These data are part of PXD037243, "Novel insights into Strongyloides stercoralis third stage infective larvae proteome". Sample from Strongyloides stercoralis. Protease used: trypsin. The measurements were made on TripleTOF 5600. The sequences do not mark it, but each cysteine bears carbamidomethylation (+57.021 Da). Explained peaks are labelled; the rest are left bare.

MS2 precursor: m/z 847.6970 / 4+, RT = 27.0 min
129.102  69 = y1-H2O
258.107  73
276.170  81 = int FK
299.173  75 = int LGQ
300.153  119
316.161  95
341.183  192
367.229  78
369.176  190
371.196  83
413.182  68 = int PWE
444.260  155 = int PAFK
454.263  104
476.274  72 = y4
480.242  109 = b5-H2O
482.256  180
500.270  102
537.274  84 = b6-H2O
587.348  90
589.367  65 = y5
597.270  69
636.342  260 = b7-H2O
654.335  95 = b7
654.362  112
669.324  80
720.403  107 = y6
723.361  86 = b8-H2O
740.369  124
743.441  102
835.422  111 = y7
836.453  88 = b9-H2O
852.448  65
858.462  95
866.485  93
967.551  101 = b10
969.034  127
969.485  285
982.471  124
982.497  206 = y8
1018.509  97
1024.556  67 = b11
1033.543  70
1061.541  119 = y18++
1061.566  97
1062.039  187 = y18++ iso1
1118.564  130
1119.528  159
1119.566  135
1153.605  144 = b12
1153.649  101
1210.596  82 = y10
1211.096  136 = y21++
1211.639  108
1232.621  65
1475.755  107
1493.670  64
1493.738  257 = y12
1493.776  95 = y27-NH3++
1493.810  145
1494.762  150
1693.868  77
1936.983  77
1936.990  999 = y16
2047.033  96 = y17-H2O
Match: EGTPIGVSLLGELGQPAFKPWEVFDMLDTLK (high)
PTMs: none | Precursor error: +3.4 ppm | Cleavages seen: 13 of 30 | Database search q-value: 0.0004 | Precursor neutral mass: 3386.759 Da | Residues the ladder does not order: E1-V7, S8-L10, G14-Q15, P16-K19, P20-W21, E22-V23, D28-K31